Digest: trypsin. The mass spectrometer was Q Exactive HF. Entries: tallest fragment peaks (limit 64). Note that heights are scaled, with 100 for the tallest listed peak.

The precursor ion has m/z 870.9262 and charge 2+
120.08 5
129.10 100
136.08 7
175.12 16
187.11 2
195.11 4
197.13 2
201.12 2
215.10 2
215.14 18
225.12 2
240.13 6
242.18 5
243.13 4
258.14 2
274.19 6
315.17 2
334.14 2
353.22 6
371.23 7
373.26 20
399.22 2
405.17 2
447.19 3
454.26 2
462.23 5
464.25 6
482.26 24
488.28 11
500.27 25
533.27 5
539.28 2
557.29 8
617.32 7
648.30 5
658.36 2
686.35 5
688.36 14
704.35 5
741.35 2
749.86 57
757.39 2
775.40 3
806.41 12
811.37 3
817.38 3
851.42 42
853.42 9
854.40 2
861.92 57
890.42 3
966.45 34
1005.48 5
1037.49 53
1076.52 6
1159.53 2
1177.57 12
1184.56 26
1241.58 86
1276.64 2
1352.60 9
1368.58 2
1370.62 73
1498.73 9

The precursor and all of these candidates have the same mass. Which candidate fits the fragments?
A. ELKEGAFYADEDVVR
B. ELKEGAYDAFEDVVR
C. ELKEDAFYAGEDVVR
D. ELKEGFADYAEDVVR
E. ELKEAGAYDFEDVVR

D
The matched b and y ions number 18 for A, 16 for B, 15 for C, 22 for D and 14 for E.

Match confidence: 0.99
Peak labels:
y1 +R 175.12
y2 +V 274.19
y3 +V 373.26
y4 +D 488.28
y5 +E 617.32
y6 +A 688.36
y7 +Y 851.42
y8 +D 966.45
y9 +A 1037.49
y10 +F 1184.56
y11 +G 1241.58
y12 +E 1370.62
y13++ +K 749.86
y14++ +L 806.41
b2 +EL 243.13
b3 +K 371.23
b4 +E 500.27
b5 +G 557.29
b6 +F 704.35
b7 +A 775.40
b8 +D 890.42
b12 1368.58
y12-H2O 1352.60
y13-NH3++ 741.35
b2-H2O 225.12
b3-H2O 353.22
b4-H2O 482.26
b5-H2O 539.28
b6-H2O 686.35
b7-H2O 757.39
a2 215.14
parent-H2O++ 861.92
internal DV-CO 187.11
internal DV 215.10
internal KE-H2O 240.13
internal LK 242.18
internal KE 258.14
internal KEG 315.17
internal EGF 334.14
internal KEGF 462.23
F immonium 120.08
Y immonium 136.08